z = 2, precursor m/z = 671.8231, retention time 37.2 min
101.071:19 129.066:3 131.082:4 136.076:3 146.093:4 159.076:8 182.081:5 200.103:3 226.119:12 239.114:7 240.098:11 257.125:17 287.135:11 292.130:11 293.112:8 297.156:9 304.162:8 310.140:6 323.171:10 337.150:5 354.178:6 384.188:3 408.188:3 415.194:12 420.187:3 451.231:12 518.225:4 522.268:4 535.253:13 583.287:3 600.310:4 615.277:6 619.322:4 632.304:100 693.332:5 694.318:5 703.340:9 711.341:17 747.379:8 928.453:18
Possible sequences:
* SAQQPQAPPQQY [0.99]
Mods: none | Calculated monoisotopic mass: 1341.6313 Da | Precursor error: +0.2 ppm | Cleavages seen: 8 of 11 | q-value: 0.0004 | Residues whose order the peaks leave open: S1-A2, P5-Q6, P9-Q10
Fragment matches:
101.071 19 immonium Q
129.066 3 none
131.082 4 a2
136.076 3 immonium Y
146.093 4 none
159.076 8 b2
182.081 5 y1
200.103 3 internal-AQ
226.119 12 internal-QP
239.114 7 none
240.098 11 none
257.125 17 internal-QQ
287.135 11 b3
292.130 11 y2-H2O
293.112 8 y2-NH3
297.156 9 internal-PQA
304.162 8 none
310.140 6 y2
323.171 10 internal-PPQ
337.150 5 none
354.178 6 internal-QQP
384.188 3 none
408.188 3 none
415.194 12 b4
420.187 3 y3-H2O
451.231 12 internal-PPQQ
518.225 4 y4-NH3
522.268 4 none
535.253 13 y4
583.287 3 none
600.310 4 none
615.277 6 y5-NH3
619.322 4 internal-PQAPPQ
632.304 100 y5
693.332 5 b7-H2O
694.318 5 b7-NH3
703.340 9 y6
711.341 17 b7
747.379 8 none
928.453 18 y8

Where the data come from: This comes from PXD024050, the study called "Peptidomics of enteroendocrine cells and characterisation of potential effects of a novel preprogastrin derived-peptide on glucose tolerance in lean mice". The sample was sourced from Mus musculus. Enzyme field: none; sample not digested. Mass spectrometer: Q Exactive.